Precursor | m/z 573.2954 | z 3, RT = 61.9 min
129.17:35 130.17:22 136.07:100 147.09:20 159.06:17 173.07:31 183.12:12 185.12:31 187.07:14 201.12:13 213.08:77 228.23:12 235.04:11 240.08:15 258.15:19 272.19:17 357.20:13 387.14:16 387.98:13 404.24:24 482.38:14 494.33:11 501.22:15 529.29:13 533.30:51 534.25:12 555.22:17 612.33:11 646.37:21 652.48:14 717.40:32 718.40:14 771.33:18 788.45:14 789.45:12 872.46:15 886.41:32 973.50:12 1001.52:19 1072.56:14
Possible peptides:
#1 VTDRESLAEAIEAASR: 90%
Modified residues: none | Chemical formula: C70H120N22O28 | Theoretical neutral mass: 1716.8642 Da | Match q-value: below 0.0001 | Taxon: Mycolicibacterium smegmatis | Neutral mass: 1716.864 Da
Ions assigned:
173.07 → a2
183.12 → b2-H2O
201.12 → b2
387.14 → y4-NH3
404.24 → y4
501.22 → b9++
533.30 → y5
534.25 → y5 isotope
646.37 → y6
717.40 → y7
718.40 → y7 isotope
872.46 → b8
1001.52 → b9
1072.56 → b10

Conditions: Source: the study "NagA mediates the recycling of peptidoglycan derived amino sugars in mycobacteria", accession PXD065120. Species of origin: Mycolicibacterium smegmatis. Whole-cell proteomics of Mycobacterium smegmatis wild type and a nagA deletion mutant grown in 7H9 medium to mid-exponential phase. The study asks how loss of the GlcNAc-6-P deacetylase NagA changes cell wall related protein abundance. The sample: material: whole cells; medium: Middlebrook 7H9; time: mid-exponential phase (OD600 0.8); genotype: nagA deletion mutant. Proteolysis was carried out with trypsin. Acquisition instrument: Orbitrap Fusion. MS2 resolution: low (0.5 m/z tolerance).